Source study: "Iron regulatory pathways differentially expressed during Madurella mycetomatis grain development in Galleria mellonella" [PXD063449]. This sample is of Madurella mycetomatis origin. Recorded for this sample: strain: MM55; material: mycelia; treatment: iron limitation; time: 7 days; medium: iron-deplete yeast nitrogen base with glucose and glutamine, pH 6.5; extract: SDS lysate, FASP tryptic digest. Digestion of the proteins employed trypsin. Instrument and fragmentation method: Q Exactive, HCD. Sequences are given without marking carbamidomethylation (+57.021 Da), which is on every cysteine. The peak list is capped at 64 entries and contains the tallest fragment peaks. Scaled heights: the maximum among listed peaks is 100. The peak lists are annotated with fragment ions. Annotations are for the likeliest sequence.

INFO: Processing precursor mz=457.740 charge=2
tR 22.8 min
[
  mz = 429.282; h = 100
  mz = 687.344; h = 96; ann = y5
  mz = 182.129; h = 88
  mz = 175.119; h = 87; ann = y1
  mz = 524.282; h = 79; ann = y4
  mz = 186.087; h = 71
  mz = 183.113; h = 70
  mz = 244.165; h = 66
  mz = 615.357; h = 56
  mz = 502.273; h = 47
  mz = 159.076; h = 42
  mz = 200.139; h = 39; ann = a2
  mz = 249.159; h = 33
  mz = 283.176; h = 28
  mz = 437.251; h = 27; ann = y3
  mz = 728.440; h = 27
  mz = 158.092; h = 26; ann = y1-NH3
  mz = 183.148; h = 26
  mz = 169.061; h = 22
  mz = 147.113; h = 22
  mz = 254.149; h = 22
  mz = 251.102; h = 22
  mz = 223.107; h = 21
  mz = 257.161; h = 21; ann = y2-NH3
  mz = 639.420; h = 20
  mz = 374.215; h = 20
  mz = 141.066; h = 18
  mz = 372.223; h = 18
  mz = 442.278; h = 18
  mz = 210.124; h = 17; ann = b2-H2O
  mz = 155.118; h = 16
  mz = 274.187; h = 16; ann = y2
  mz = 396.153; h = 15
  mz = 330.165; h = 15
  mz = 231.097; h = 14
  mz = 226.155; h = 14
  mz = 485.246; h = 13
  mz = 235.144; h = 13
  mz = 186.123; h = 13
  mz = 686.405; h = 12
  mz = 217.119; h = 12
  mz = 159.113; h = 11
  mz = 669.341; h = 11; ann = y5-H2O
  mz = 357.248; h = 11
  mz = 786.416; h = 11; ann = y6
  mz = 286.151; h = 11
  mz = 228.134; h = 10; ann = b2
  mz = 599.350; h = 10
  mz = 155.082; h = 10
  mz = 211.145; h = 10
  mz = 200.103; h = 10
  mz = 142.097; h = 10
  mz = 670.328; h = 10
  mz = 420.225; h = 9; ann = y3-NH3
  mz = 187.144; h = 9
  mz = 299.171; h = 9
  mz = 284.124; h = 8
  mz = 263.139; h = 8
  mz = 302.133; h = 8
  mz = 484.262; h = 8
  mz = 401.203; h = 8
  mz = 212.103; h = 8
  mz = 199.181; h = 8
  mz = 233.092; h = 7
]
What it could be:
1) QVYSYVR | firm, 99%
Mods: none
Monoisotopic mass: 913.4658 Da
Intensity explained: 28%
Bond coverage: 6 of 6
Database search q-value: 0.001
Measured neutral mass: 913.465 Da
Termini: one end was not made by the enzyme